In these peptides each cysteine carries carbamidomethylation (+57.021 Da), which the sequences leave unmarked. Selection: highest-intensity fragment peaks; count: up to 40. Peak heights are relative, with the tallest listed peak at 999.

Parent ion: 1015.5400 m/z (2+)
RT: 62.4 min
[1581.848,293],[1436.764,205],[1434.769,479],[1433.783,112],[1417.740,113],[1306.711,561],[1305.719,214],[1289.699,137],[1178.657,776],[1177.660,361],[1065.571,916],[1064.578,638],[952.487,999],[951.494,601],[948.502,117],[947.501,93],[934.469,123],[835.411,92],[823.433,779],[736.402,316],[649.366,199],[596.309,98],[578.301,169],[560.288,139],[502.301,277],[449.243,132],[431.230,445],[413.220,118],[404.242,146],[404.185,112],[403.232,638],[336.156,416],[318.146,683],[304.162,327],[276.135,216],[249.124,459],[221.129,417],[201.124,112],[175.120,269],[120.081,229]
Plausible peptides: {"TFSLFQQ[+0.9840]LIQSSFVVER": 0.65, "TFSLFQ[+0.9840]QLIQSSFVVER": 0.20, "TFSLFQQLIQ[+0.9840]SSFVVER": 0.15}
From protein: Signal transducer and activator of transcription 1-alpha/beta (STAT1, P42224)
Species: Homo sapiens
Neutral mass: 2029.065 Da
Assignments (first sequence):
y1: 175.12
y2: 304.16
y3: 403.23
y4: 502.30
y5: 649.37
y6: 736.40
y7: 823.43
y8: 951.49
y9: 1064.58
y10: 1177.66
y11: 1306.71
y12: 1434.77
y13: 1581.85
b2: 249.12
b3: 336.16
b4: 449.24
b5: 596.31
y8-17: 934.47
y12-17: 1417.74
b3-18: 318.15
b4-18: 431.23
b5-18: 578.30
a2: 221.13
int. SL: 201.12
int. FQ: 276.14
F immonium: 120.08

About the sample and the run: Origin (species): Homo sapiens. Proteolysis was carried out with trypsin. MS/MS fragmentation: HCD.